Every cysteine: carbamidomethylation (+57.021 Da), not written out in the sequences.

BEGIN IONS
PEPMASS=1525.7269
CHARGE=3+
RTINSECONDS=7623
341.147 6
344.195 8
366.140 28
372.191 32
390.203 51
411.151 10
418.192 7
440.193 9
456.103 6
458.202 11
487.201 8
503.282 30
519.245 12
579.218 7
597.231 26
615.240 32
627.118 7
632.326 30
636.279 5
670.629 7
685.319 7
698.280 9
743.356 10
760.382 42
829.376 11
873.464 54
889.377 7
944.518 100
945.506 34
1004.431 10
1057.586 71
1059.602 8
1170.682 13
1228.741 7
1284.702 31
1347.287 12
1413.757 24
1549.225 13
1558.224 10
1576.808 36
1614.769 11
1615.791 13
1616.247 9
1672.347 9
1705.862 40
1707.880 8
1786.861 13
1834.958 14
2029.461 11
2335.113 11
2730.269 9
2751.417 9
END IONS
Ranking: {"EFLEPDSWETLDQQQFFTEEELKEYENIIALQENELK": "90%"}
Modifications: none
Elemental formula: C206H304N46O72
Theoretical neutral mass: 4574.1541 Da
Bonds covered: 15 of 36
Protein: Nucleobindin-2 (NUCB2, P80303)
Position in protein: 326-362
Residues the ladder does not order: E1-L3, P5-W8, E9-L11, D12-K23, N34-K37
Fragment assignments: b3-H2O = 372.191, b3 = 390.203, y4 = 503.282, b4 = 519.245, int PDSWE = 615.240, y5 = 632.326, y6-NH3 = 743.356, y6 = 760.382, y7 = 873.464, y8 = 944.518, b8 = 1004.431, y9 = 1057.586, y10 = 1170.682, y11 = 1284.702, y12 = 1413.757, y13 = 1576.808, y26^2+ = 1614.769, y14 = 1705.862

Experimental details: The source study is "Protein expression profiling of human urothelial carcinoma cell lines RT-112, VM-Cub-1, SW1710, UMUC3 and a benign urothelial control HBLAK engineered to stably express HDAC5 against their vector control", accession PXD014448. Source organism: Homo sapiens. Conditions of this sample: strain: HBLAK; material: cultured cells; genotype: empty vector control; health: benign urothelial; medium: CnT-Prime epithelial culture medium. The peptides come from proteins digested with trypsin. Instrument = Q Exactive; fragmentation = HCD.